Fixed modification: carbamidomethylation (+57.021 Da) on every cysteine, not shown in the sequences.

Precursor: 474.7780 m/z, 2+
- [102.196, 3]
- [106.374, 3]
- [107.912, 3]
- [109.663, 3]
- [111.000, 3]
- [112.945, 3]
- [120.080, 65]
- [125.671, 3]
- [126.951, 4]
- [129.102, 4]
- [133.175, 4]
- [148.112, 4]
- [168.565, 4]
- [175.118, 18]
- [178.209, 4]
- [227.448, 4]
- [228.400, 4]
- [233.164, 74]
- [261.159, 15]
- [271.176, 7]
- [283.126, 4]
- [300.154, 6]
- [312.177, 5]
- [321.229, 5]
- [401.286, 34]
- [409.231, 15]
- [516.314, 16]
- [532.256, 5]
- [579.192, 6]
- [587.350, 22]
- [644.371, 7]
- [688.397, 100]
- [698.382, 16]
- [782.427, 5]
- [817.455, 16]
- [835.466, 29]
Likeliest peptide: LFTADLLR (confidence 99%)
Modified residues: none | Chemical formula: C44H73N11O12 | Calculated monoisotopic mass: 947.5440 Da | From protein: asparagine synthase (glutamine-hydrolyzing) (Fjoh_2252, A5FHP0) | Taxon: Flavobacterium johnsoniae | Neutral mass: 947.541 Da | Residues whose order the peaks leave open: none
Assigned peaks: y6 688.397 | a2 233.164 | immonium F 120.080 | y3 401.286 | y7 835.466 | y5 587.350 | y1 175.118 | y7-H2O 817.455 | y4 516.314 | b2 261.159 | y7-H2O++ 409.231 | y2-NH3 271.176 | internal ADL 300.154

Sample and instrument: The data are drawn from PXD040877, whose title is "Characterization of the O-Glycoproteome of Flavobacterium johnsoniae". Species: Flavobacterium johnsoniae UW101. The digestion used trypsin. The mass spectrometer used for acquisition was Orbitrap Fusion Lumos.